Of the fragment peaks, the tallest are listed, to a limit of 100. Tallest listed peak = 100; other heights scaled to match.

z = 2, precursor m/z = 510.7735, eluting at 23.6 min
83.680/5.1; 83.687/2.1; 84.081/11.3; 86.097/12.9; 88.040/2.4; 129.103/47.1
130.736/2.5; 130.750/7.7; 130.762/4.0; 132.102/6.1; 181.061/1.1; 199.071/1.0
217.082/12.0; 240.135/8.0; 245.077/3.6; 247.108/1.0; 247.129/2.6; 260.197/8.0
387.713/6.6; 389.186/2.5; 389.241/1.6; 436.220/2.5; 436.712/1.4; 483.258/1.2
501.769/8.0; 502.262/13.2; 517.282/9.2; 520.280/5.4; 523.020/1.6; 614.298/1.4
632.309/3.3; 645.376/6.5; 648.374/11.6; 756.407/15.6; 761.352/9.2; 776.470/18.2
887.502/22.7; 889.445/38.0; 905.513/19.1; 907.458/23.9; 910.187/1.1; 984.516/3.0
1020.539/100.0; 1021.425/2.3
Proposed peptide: DEKKMEKL
How sure: high
Chemical formula: C43H77N11O15S | Monoisotopic mass: 1019.5321 Da | Matched intensity: 69% | Source protein: Talin-1 (TLN1, Q9Y490) | Protein positions: 154-161 | Protein's organism: Homo sapiens | Order not shown by the fragments: none
Ion assignments: 132.102 [y1], 260.197 [y2], 389.241 [y3], 520.280 [y4], 648.374 [y5], 776.470 [y6], 905.513 [y7], 245.077 [b2], 632.309 [b5], 761.352 [b6], 889.445 [b7], 887.502 [y7-18], 483.258 [b4-18], 614.298 [b5-18], 436.220 [b7-18^2+], 436.712 [b7-17^2+], 88.040 [a1], 217.082 [a2], 501.769 [precursor-18^2+], 502.262 [precursor-17^2+], 1020.539 [precursor], 389.186 [int. KME], 517.282 [int. EKKM], 84.081 [imm K-17], 86.097 [imm L/I]

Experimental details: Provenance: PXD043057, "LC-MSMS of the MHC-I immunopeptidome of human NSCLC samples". The origin of the sample is Homo sapiens. Conditions of this sample: material: lung tumor tissue; clinical group: non-small cell lung carcinoma; extract: MHC class I immunoprecipitation (W6/32), eluted peptides. These peptides were analyzed without prior protease digestion. Spectra from orbitrap.